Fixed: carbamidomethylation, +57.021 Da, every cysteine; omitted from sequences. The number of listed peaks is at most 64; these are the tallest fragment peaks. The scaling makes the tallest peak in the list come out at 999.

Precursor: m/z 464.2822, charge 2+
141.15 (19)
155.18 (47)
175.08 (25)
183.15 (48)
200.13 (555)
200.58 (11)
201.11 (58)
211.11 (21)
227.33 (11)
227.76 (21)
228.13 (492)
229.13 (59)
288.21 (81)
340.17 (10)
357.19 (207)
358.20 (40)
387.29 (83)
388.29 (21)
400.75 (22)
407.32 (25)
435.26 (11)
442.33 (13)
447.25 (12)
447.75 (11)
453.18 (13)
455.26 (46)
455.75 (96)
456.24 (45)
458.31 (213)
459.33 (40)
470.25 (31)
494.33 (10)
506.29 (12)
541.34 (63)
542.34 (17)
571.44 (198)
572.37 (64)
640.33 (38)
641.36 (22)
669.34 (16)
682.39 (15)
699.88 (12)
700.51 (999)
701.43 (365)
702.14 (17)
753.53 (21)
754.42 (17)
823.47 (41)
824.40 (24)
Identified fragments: 175.08: y1, 288.21: y2, 387.29: y3, 458.31: y4, 571.44: y5, 700.51: y6, 407.32: y7++, 228.13: b2, 357.19: b3, 470.25: b4, 541.34: b5, 640.33: b6, 753.53: b7, 211.11: b2-NH3, 200.13: a2, 455.26: precursor-H2O++, 358.20: b3 13C, 388.29: y3 13C, 459.33: y4 13C, 542.34: b5 13C, 572.37: y5 13C, 701.43: y6 13C
ID: NIEIAVLR, 0.99
Theoretical neutral mass: 926.5549 Da
Intensity explained: 84%
Bonds covered: 7 of 7
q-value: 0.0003
Source protein: Proteasome subunit alpha type (AB1Y20_001366, A0AB34K9F0)
Position in protein: 203-210
Protein's organism: Prymnesium parvum

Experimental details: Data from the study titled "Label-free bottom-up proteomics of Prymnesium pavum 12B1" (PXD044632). Sample species: Prymnesium parvum. Enzymatic digestion was performed using trypsin. Mass spectrometer: Orbitrap Fusion. Fragmentation method: CID. Fragment masses are of low resolution, good to about 0.5 m/z.